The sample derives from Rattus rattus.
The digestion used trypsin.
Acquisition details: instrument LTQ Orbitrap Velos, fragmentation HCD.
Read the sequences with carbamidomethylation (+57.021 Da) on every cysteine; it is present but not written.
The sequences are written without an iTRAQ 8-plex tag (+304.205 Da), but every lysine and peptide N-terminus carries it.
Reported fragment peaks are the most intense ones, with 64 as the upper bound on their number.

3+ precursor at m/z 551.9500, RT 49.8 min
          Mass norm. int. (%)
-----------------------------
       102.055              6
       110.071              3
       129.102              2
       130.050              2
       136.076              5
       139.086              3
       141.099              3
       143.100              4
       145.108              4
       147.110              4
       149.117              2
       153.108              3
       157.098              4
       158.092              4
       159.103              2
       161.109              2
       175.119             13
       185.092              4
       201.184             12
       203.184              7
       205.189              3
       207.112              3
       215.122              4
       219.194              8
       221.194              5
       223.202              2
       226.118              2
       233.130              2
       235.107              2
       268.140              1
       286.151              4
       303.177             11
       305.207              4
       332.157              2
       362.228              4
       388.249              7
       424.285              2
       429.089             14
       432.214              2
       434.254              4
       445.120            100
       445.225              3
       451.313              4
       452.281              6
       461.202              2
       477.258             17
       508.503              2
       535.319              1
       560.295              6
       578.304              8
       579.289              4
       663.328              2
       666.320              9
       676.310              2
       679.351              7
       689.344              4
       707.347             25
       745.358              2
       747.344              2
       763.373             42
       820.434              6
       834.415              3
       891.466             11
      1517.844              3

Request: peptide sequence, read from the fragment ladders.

The neutral mass calculated from the precursor m/z 551.9500 and charge 3+ is 1652.828 Da.

y ions, from the C-terminus, starting at water plus a proton (19.018):
y1 175.119: +156.101 = R
y2 303.177: +128.058 = Q
y3 432.214: +129.037 = E
y4 579.289: +147.075 = F
y5 666.320: +87.031 = S
y6 763.373: +97.053 = P
y7 834.415: +71.042 = A
Gap between the last y ion and the whole peptide (MH+): 819.42 = unidentified residues

From a start of one proton (1.007), the b ions read from the N-terminal end:
b1 362.228: +361.221 = G with the terminal +304.21
b2 477.258: +115.030 = D
b3 578.304: +101.046 = T
b4 707.347: +129.043 = E
b5 820.434: +113.087 = L/I
b6 891.466: +71.032 = A

The peptide in the match is GDTELAPSFEQR, at 1652.831 Da by calculation. The ladders do not distinguish L from I.

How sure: confident
Annotated peaks: E immonium at 102.055 | y1-NH3 at 158.092 | y1 at 175.119 | y2-NH3 at 286.151 | y2 at 303.177 | intact tag at 305.207 | int(PSF) at 332.157 | b1 at 362.228 | y3 at 432.214 | int(PSFE) at 461.202 | b2 at 477.258 | b3-H2O at 560.295 | b3 at 578.304 | y4 at 579.289 | y5 at 666.320 | a4 at 679.351 | b4-H2O at 689.344 | b4 at 707.347 | y6-H2O at 745.358 | y6 at 763.373 | b5 at 820.434 | y7 at 834.415 | b6 at 891.466